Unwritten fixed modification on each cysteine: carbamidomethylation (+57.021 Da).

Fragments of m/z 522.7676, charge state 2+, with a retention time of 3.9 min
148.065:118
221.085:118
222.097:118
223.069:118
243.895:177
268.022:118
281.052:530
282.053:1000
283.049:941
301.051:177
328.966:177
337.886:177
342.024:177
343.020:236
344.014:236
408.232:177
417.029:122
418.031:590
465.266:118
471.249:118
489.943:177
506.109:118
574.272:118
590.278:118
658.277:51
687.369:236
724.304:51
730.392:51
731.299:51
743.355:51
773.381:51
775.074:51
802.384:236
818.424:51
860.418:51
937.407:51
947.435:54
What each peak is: 574.27 [y6+]; 687.37 [y7+]; 802.38 [y8+]; 471.25 [b4+]
Sequence: NKDIPEGGSK 90%
Mods: none
Elemental formula: C43H73N13O17
Calculated mass: 1043.5247 Da
Backbone bonds with an ion: 3 of 9
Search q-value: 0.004
Observed mass: 1043.521 Da
Residues whose order the peaks leave open: N1-K2, P5-K10

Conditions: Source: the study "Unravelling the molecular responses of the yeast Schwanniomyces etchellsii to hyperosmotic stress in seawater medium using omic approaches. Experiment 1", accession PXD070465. Sample details: organism: Schwanniomyces etchellsii; strain: CECT 11406; material: yeast cells. Digestion enzyme: trypsin. Instrument = TripleTOF 6600+.